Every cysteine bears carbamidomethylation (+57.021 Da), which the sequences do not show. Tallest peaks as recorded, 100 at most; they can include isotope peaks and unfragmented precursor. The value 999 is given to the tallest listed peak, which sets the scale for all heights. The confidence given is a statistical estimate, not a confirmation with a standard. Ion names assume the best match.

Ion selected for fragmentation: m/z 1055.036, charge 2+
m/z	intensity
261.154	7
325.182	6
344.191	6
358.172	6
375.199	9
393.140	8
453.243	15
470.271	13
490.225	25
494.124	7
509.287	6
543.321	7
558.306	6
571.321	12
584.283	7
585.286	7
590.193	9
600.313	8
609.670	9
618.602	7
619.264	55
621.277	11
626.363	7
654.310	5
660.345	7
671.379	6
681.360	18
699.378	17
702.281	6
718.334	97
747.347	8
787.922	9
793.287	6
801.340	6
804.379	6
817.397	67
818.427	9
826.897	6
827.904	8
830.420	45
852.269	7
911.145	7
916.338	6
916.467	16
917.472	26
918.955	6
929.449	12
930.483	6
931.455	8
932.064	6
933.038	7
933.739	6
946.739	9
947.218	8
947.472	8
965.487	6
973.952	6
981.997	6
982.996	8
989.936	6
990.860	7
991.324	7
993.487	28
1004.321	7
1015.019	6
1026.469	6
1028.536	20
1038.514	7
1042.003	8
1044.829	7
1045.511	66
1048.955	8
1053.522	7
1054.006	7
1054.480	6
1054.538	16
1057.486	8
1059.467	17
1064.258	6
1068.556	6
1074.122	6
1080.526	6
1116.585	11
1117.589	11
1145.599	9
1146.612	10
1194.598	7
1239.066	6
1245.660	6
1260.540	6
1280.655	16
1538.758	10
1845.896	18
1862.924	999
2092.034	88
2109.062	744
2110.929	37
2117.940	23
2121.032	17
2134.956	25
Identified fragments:
261.154 → y2 +NK
375.199 → y3 +N
490.225 → y4 +D
619.264 → y5 +E
718.334 → y6 +V
817.397 → y7 +V
916.467 → y8 +V
1116.585 → y10 +SL
1538.758 → y13 +QMY
826.897 → y14^2 +N
1862.924 → y16 +PL
344.191 → b3 +FVP
571.321 → b5 +LN
699.378 → b6 +Q
830.420 → b7 +M
993.487 → b8 +Y
1080.526 → b9 +S
358.172 → y3-17
1845.896 → y16-17
965.487 → a8
2109.062 → precursor
453.243 → int PLNQ
584.283 → int PLNQM
747.347 → int PLNQMY
1117.589 → y10 iso1
Peptide matches:
  FVPLNQMYSLVVVEDNNK	0.99
Intensity explained: 73%
Neutral mass: 2108.057 Da
Residues the ladder does not order: F1-V2, N17-K18

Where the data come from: Protein digestion was performed with trypsin. The instrument in this experiment was timsTOF Pro.